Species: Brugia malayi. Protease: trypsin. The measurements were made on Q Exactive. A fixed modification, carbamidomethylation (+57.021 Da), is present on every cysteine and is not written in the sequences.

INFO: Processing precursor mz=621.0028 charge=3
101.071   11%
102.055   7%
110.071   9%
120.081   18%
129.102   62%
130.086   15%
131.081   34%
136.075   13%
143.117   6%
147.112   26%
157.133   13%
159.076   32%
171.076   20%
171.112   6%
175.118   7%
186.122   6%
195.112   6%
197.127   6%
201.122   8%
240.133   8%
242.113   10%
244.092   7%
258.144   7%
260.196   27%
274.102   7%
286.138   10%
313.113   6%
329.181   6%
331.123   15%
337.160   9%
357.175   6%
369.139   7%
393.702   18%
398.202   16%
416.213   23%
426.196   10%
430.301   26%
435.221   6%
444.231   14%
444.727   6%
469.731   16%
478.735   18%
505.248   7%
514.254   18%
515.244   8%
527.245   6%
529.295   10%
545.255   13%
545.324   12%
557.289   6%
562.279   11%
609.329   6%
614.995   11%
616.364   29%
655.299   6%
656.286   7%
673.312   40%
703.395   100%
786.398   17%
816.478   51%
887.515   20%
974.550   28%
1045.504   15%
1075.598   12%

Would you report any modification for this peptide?
No, none to report.

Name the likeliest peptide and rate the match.
SAKEEQLTSALSADGILK (0.99)

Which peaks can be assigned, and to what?
703.40 y7 | 129.10 y1-H2O | 816.48 y8 | 673.31 b6 | 131.08 a2 | 159.08 b2 | 616.36 y6 | 974.55 y10 | 260.20 y2 | 147.11 y1 | 430.30 y4 | 416.21 b4 | 887.52 y9 | 514.25 b10-H2O^2+ | 393.70 b7^2+ | 478.74 b9-H2O^2+ | 786.40 b7 | 398.20 b4-H2O | 1045.50 b10 | 331.12 int(SADG) | 130.09 y1-NH3 | 545.26 b5 | 1075.60 y11 | 545.32 y5 | 615.00 precursor-H2O^3+ | 101.07 imm Q | 286.14 int(DGI) | 529.30 y11-H2O^2+ | 337.16 b6^2+ | 201.12 int(LS) | 240.13 int(KE-H2O) | 515.24 int(KEEQ) | 102.06 imm E | 274.10 int(SAD) | 244.09 int(ADG) | 656.29 b6-NH3 | 258.14 int(KE) | 357.18 int(ADGI) | 143.12 int(GI-CO) | 329.18 int(AKE) | 655.30 b6-H2O | 527.25 b5-H2O | 171.11 int(GI) | 435.22 b8-H2O^2+

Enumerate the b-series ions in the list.
b2, b4, b5, b6, b7 and b10.

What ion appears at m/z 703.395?
m/z 703.395 is due to y7, that is, the last 7 residues (SADGILK), charge 1+.

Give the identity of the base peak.
For m/z 703.395, the assignment is y7: the last 7 residues (SADGILK), charge 1+.

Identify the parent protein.
Bm16888 (Bm16888, A0A0H5SQC3), residues 120 to 137.